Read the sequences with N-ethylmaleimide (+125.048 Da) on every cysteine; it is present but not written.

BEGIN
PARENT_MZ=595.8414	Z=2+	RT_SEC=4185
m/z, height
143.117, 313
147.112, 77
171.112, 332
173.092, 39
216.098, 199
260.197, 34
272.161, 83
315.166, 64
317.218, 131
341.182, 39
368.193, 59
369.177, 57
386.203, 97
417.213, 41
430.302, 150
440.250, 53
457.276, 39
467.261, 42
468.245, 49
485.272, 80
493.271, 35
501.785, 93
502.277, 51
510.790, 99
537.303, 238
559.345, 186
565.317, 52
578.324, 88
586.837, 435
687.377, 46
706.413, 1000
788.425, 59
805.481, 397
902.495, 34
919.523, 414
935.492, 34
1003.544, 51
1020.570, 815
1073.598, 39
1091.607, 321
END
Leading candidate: VATNVFELGLK
Confidence in the match: 99%
Other contenders: none in contention
Modified residues: none
Calculated mass: 1189.6707 Da
Error: -2.0 ppm
Share of listed intensity explained: 93%
Observed mass: 1189.668 Da
Residues the ladder does not order: none
Peak labels: 706.413 y6; 1020.570 y9; 586.837 prec-18^2; 919.523 y8; 805.481 y7; 171.112 b2; 1091.607 y10; 143.117 a2; 537.303 y10-18^2; 216.098 int. TN; 559.345 y5; 430.302 y4; 317.218 y3; 510.790 y9^2; 386.203 b4; 501.785 y9-18^2; 272.161 b3; 485.272 b5; 147.112 y1; 315.166 int. TNV; 368.193 b4-18; 369.177 b4-17; 1003.544 y9-17; 502.277 y9-17^2; 468.245 b5-17; 467.261 b5-18; 1073.598 y10-18; 457.276 a5; 173.092 int. AT; 902.495 y8-17; 260.197 y2

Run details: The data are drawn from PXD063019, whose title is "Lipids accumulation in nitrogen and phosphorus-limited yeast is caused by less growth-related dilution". Species in the dataset: Yarrowia lipolytica and Rhodotorula toruloides. Sample details: strain: IFO0880; material: cells; method: label-free data-dependent acquisition, Orbitrap Fusion Lumos. The protease here was trypsin. How were the ions fragmented? By HCD.